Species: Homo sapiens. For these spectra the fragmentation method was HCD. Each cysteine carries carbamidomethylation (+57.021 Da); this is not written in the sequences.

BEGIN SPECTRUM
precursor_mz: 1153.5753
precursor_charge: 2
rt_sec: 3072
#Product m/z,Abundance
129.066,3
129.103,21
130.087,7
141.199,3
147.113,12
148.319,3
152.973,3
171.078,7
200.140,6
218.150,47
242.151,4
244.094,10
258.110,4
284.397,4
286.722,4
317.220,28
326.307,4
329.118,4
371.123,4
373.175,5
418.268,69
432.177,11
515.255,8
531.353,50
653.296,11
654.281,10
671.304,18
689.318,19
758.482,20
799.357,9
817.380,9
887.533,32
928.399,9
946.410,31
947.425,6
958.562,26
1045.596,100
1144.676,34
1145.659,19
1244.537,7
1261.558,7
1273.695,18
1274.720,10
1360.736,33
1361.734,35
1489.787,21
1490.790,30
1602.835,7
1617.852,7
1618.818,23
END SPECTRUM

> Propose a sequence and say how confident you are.
STQDSGLQESEVSAENILTVAK (very strong, 99%)

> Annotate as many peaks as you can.
* 1045.596 = y10
* 418.268 = y4
* 531.353 = y5
* 218.150 = y2
* 1361.734 = y13 isotope
* 1144.676 = y11
* 1360.736 = y13
* 887.533 = y8
* 946.410 = b9
* 1490.790 = y14 isotope
* 317.220 = y3
* 958.562 = y9
* 129.103 = y1-H2O
* 1489.787 = y14
* 758.482 = y7
* 689.318 = b7
* 1273.695 = y12
* 671.304 = b7-H2O
* 147.113 = y1
* 432.177 = b4
* 244.094 = internal QD
* 928.399 = b9-H2O
* 817.380 = b8
* 799.357 = b8-H2O
* 1261.558 = b12
* 171.078 = b2-H2O
* 1617.852 = y15
* 1244.537 = b12-NH3
* 130.087 = y1-NH3
* 200.140 = y2-H2O
* 373.175 = internal DSGL
* 242.151 = internal LQ
* 258.110 = internal QE

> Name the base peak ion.
m/z 1045.596 corresponds to y10, i.e. the last 10 residues (SAENILTVAK), charge 1+.

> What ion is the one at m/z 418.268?
Assignment for m/z 418.268: y4, i.e. the last 4 residues (TVAK), charge 1+.